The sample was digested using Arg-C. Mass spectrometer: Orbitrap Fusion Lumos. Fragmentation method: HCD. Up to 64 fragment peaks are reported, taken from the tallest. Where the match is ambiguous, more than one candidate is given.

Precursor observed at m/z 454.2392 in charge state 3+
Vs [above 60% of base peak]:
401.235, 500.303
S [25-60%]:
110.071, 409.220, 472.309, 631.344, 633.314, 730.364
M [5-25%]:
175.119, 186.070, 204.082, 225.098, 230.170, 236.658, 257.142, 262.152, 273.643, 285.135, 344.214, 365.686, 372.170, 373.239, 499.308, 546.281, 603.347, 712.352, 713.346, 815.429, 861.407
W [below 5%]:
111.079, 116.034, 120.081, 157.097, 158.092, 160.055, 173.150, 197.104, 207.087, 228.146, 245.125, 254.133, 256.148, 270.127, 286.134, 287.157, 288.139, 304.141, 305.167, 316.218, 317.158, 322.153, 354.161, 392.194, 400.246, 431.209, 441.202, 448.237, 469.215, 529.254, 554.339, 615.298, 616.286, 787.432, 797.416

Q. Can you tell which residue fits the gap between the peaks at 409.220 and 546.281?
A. The residue matching the gap of 137.061 is histidine (H), residue mass 137.059.

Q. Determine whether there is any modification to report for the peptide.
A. Yes, it carries a TMT 6/10/11-plex tag on the N-terminus.

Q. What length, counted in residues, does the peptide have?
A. Length: 10 residues.

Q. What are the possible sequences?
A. (tmt)-NGVMPSHFSR
P(correct): 0.99
Also possible: none found

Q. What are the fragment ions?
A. 500.303 [b3], 401.235 [b2], 730.364 [y6], 472.309 [a3], 631.344 [b4], 110.071 [immonium H], 633.314 [y5], 409.220 [y3], 344.214 [b1], 546.281 [y4], 175.119 [y1], 365.686 [y6(2+)], 273.643 [y4(2+)], 230.170 [cleaved tag], 373.239 [a2], 225.098 [int. SH], 285.135 [int. HF], 815.429 [b6], 262.152 [y2], 257.142 [int. HF-CO], 712.352 [y6-H2O], 603.347 [a4], 372.170 [int. SHF], 861.407 [y7], 322.153 [int. PSH], 317.158 [y5(2+)], 448.237 [prec-H2O(3+)], 158.092 [y1-NH3], 245.125 [y2-NH3], 288.139 [int. GVM], 304.141 [int. PSH-H2O], 615.298 [y5-H2O], 120.081 [immonium F], 157.097 [int. GV], 316.218 [a1], 529.254 [y4-NH3], 392.194 [y3-NH3], 431.209 [y7(2+)], 616.286 [y5-NH3], 207.087 [int. SH-H2O], 797.416 [b6-H2O], 787.432 [a6], 197.104 [int. SH-CO]

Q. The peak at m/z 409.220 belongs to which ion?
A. m/z 409.220 is due to y3, that is, the last 3 residues (FSR), charge 1+.

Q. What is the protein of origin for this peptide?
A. Small ribosomal subunit protein eS19 (RPS19, P39019, Homo sapiens), residues 85 to 94.

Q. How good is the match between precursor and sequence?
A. theoretical_mz=454.2380; error=+2.7 ppm.